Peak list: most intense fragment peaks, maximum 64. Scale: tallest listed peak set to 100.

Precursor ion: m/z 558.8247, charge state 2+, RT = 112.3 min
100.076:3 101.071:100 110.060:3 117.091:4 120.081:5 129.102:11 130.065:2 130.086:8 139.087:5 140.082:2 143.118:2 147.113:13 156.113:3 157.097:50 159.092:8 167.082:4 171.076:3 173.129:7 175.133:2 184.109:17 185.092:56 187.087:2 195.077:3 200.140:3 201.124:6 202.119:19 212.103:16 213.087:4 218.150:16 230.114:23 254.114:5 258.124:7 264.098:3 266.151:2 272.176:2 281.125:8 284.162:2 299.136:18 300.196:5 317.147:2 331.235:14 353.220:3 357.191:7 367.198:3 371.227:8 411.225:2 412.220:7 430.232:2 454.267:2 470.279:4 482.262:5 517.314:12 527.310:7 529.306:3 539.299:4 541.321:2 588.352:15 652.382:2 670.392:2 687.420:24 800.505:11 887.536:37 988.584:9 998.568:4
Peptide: [Carbamidomethyl]-ATSIVAWLAK
Confidence in the match: strong
Mods: carbamidomethylation on the N-terminus; Calculated monoisotopic mass: 1115.6339 Da; Intensity explained: 62%; Bond coverage: 9 of 9; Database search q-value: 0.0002; Protein: Alpha-2-macroglobulin-like protein 1 (A2ML1, A8K2U0); Species: Homo sapiens; Neutral mass: 1115.635 Da
Labelled peaks:
  101.071 a1
  129.102 y1-H2O
  130.086 y1-NH3
  147.113 y1
  159.092 W immonium
  200.140 y2-H2O
  201.124 y2-NH3
  202.119 a2
  212.103 b2-H2O
  218.150 y2
  230.114 b2
  258.124 AW internal
  299.136 b3-H2O
  317.147 b3
  331.235 y3
  357.191 VAW internal
  371.227 SIVA internal
  412.220 b4-H2O
  430.232 b4
  470.279 IVAW internal
  517.314 y4
  588.352 y5
  670.392 y6-NH3
  687.420 y6
  800.505 y7
  887.536 y8
  988.584 y9

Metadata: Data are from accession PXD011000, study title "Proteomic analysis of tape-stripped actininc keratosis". Sample source (organism): Homo sapiens. Sample details: material: skin stratum corneum (tape strip); clinical group: actinic keratosis lesion. The digesting enzyme was trypsin. MS2 spectra: HCD, acquired on Q Exactive.